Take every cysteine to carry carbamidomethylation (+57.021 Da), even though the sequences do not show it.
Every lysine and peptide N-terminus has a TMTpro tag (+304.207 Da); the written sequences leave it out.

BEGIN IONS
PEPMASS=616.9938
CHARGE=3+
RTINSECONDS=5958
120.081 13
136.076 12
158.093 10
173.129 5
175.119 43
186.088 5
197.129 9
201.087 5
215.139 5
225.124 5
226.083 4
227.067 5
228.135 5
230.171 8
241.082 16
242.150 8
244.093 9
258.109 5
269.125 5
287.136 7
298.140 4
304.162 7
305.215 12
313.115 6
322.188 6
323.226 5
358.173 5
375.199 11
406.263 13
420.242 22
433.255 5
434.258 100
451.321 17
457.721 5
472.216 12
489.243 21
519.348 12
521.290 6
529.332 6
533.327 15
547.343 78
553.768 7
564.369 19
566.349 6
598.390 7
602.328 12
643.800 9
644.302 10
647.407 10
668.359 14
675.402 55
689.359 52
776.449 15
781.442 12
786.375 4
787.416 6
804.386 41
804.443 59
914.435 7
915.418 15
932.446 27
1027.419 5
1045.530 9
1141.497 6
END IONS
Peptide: ELQELQDSLNAER
Assignment confidence: 0.99
Modifications: only the fixed ones
Calculated mass: 1847.9550 Da
Intensity explained: 72%
Neutral mass: 1847.960 Da
Order taken from the database: none
Matched peaks: 158.09 y1-NH3, 175.12 y1, 186.09 int(NA), 201.09 int(AE), 228.14 int(LN), 242.15 int(LQ), 244.09 int(QD), 258.11 int(QE), 287.14 y2-NH3, 304.16 y2, 305.22 cleaved tag, 358.17 y3-NH3, 375.20 y3, 406.26 a1, 434.26 b1, 457.72 y8-H2O++, 472.22 y4-NH3, 489.24 y4, 519.35 a2, 529.33 b2-H2O, 547.34 b2, 602.33 y5, 647.41 a3, 675.40 b3, 689.36 y6, 776.45 a4, 786.38 y7-H2O, 787.42 b4-NH3, 804.39 y7, 804.44 b4, 914.44 y8-H2O, 915.42 y8-NH3, 932.45 y8, 1045.53 y9

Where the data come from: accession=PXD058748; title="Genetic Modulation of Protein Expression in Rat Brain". Sample from Rattus norvegicus. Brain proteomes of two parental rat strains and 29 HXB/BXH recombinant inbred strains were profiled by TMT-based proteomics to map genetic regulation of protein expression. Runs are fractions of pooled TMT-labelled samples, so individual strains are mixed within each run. Sample details: material: whole brain. Cleaved with trypsin. Instrument: Orbitrap Fusion (fragmentation by HCD).